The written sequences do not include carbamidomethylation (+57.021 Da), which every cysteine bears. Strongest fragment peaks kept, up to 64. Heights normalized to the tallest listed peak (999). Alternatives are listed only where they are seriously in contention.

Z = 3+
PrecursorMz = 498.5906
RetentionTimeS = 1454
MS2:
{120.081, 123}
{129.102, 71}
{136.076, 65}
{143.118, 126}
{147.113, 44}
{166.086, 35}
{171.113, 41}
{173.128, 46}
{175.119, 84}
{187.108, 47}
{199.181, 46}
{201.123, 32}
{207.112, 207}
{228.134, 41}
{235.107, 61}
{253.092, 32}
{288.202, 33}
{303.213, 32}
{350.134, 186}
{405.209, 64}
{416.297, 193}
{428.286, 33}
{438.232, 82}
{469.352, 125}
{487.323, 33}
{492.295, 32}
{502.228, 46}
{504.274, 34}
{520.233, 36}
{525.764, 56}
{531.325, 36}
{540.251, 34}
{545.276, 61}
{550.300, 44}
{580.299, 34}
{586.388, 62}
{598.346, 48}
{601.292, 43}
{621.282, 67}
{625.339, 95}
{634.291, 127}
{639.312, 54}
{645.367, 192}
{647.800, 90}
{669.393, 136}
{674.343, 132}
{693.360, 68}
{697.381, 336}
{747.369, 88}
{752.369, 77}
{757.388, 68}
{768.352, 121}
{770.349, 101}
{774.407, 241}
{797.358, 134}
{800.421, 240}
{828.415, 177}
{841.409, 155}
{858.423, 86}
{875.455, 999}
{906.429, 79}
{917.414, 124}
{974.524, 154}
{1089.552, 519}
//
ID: GLSFDVTENDIRK (prob. 99%)
Precursor error: -1.5 ppm
Matched intensity: 53%
Bonds covered: 10 of 12
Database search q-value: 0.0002
Measured neutral mass: 1492.750 Da
Residues whose order the peaks leave open: G1-L2, S3-F4
Fragment annotation: 147.113 y(1) | 303.213 y(2) | 416.297 y(3) | 531.325 y(4) | 645.367 y(5) | 774.407 y(6) | 875.455 y(7) | 438.232 y(7) 2+ | 974.524 y(8) | 1089.552 y(9) | 545.276 y(9) 2+ | 171.113 b(2) | 405.209 b(4) | 129.102 y(1)-H2O | 757.388 y(6)-NH3 | 858.423 y(7)-NH3 | 502.228 b(5)-H2O | 601.292 b(6)-H2O | 143.118 a(2) | 173.128 int. LS-CO | 201.123 int. LS | 207.112 int. SF-CO | 235.107 int. SF | 350.134 int. SFD | 120.081 Imm-F

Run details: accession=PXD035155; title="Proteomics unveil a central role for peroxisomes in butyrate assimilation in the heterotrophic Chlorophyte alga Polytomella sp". Derived from Polytomella sp. SAG 198.80. Sample conditions: strain: SAG 198.80; material: cells; medium: HBP medium with butyrate (1 gC/L); time: exponential growth phase. The peptides result from digestion with trypsin. Spectra were acquired on Q Exactive HF.